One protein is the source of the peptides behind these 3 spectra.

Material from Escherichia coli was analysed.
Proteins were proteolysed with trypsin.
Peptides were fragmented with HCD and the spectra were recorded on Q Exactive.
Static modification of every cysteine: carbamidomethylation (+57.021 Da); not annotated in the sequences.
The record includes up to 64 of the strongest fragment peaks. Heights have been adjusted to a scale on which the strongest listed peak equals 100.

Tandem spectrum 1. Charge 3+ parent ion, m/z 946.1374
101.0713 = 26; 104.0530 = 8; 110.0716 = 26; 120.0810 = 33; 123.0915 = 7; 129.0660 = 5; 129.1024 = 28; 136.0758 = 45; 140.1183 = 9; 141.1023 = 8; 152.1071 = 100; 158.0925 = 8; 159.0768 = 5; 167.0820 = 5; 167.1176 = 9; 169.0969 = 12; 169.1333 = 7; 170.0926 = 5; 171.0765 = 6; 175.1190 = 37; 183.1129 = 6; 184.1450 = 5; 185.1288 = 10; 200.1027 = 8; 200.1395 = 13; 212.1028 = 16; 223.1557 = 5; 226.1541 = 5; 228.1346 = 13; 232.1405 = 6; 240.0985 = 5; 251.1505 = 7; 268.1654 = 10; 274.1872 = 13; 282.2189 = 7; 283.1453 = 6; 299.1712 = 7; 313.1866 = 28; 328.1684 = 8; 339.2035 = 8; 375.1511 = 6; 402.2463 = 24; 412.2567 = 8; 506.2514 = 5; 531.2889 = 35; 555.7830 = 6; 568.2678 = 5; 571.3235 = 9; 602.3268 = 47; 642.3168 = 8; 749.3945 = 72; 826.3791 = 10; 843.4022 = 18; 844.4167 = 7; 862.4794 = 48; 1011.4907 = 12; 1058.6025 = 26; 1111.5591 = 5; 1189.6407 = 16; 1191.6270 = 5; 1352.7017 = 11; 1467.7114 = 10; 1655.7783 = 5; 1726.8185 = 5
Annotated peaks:
175.12 → y(1)+
274.19 → y(2)+
402.25 → y(3)+
531.29 → y(4)+
602.33 → y(5)+
749.39 → y(6)+
862.48 → y(7)+
1058.60 → y(8)+
1189.64 → y(9)+
1352.70 → y(10)+
185.13 → b(2)+
313.19 → b(3)+
412.26 → b(4)+
843.40 → b(8)+
1011.49 → b(10)+
158.09 → y(1)-NH3+
167.12 → b(2)-H2O+
826.38 → b(8)-NH3+
141.10 → int(AP-CO)
159.08 → int(AS)
169.10 → int(AP)
200.10 → int(AQ)
200.14 → int(QV-CO)
228.13 → int(QV)
268.17 → int(PAV)
299.17 → int(AQV)
328.17 → int(MK[Crotonyl])
339.20 → int(APAV)
375.15 → int(ASTD)
101.07 → Imm-Q
104.05 → Imm-M
120.08 → Imm-F
136.08 → Imm-Y
ID: IAQVMNDAPAVASTDYMK[Crotonyl]LFAEQVR
How sure: 0.90

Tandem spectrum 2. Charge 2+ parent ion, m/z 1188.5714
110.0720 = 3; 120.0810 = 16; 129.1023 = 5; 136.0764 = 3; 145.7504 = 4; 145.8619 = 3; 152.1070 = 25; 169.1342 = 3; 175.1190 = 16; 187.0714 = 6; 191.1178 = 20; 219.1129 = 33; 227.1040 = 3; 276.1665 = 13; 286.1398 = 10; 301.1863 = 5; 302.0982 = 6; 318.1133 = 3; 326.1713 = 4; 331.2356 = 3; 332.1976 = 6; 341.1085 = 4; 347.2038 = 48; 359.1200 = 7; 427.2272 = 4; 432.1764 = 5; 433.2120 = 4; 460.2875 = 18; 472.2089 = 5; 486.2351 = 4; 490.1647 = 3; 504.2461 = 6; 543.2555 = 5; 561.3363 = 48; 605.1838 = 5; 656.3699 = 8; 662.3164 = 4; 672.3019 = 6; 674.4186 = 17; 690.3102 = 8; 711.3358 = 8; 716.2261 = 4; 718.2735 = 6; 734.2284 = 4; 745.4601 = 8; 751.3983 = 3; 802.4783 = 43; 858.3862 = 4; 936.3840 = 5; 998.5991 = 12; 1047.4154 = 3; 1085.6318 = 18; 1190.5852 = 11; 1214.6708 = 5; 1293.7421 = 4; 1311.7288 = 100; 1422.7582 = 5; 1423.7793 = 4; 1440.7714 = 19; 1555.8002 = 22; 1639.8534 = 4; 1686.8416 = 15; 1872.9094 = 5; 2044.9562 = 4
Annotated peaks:
175.12 → y(1)+
276.17 → y(2)+
347.20 → y(3)+
460.29 → y(4)+
561.34 → y(5)+
674.42 → y(6)+
745.46 → y(7)+
802.48 → y(8)+
998.60 → y(9)+
1085.63 → y(10)+
1214.67 → y(11)+
1311.73 → y(12)+
656.37 → y(12)++
1440.77 → y(13)+
1555.80 → y(14)+
1686.84 → y(15)+
1872.91 → y(17)+
2044.96 → y(19)+
219.11 → b(2)+
332.20 → b(3)+
504.25 → b(5)+
690.31 → b(7)+
936.38 → b(9)+
1422.76 → y(13)-H2O+
486.24 → b(5)-H2O+
543.26 → b(6)-H2O+
672.30 → b(7)-H2O+
1047.42 → b(10)-H2O+
191.12 → a(2)+
662.32 → a(7)+
187.07 → int(GE)
227.10 → int(EP)
286.14 → int(LGD)
302.10 → int(DGE)
318.11 → int(GEM)
359.12 → int(GDGE)
433.21 → int(FLGD)
120.08 → Imm-F
ID: AFLGDGEMDEPESK[Crotonyl]GAITIATR
How sure: 0.90

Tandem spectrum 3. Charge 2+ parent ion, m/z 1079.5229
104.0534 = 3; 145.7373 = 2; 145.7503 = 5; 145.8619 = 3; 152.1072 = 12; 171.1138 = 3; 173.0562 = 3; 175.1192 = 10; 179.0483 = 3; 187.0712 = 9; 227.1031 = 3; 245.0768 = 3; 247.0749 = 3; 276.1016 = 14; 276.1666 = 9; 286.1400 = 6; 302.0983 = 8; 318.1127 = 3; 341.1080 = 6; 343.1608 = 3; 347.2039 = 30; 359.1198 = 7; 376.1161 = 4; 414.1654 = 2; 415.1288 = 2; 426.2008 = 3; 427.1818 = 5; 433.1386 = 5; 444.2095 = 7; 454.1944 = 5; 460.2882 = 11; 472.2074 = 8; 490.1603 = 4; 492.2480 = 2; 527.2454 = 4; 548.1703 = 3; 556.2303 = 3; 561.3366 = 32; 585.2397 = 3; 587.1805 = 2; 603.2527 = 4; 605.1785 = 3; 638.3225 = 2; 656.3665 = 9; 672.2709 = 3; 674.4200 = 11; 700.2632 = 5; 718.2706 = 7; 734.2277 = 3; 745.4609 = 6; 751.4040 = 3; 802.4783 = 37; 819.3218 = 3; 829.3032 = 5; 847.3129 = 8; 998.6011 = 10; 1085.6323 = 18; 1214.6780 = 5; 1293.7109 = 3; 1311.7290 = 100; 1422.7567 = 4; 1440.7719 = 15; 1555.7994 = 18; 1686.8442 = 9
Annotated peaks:
175.12 → y(1)+
276.17 → y(2)+
347.20 → y(3)+
460.29 → y(4)+
561.34 → y(5)+
674.42 → y(6)+
745.46 → y(7)+
802.48 → y(8)+
998.60 → y(9)+
1085.63 → y(10)+
1214.68 → y(11)+
1311.73 → y(12)+
656.37 → y(12)++
1440.77 → y(13)+
1555.80 → y(14)+
1686.84 → y(15)+
171.11 → b(2)+
286.14 → b(3)+
343.16 → b(4)+
472.21 → b(5)+
718.27 → b(7)+
847.31 → b(8)+
1293.71 → y(12)-H2O+
1422.76 → y(13)-H2O+
454.19 → b(5)-H2O+
585.24 → b(6)-H2O+
700.26 → b(7)-H2O+
829.30 → b(8)-H2O+
444.21 → a(5)+
819.32 → a(8)+
173.06 → int(GD)
187.07 → int(GE)
227.10 → int(EP)
245.08 → int(DE)
247.07 → int(MD)
302.10 → int(DGE)
318.11 → int(GEM)
359.12 → int(GDGE)
376.12 → int(EMD)
433.14 → int(DGEM)
104.05 → Imm-M
ID: LGDGEMDEPESK[Crotonyl]GAITIATR
How sure: 0.90

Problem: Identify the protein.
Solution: Pyruvate dehydrogenase E1 component (aceE, P0AFG9).

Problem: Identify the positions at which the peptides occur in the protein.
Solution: AFLGDGEMDEPESKGAITIATR (227-248), LGDGEMDEPESKGAITIATR (229-248), IAQVMNDAPAVASTDYMKLFAEQVR (789-813).

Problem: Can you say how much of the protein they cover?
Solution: Together they cover 47 out of 887 residues (5%).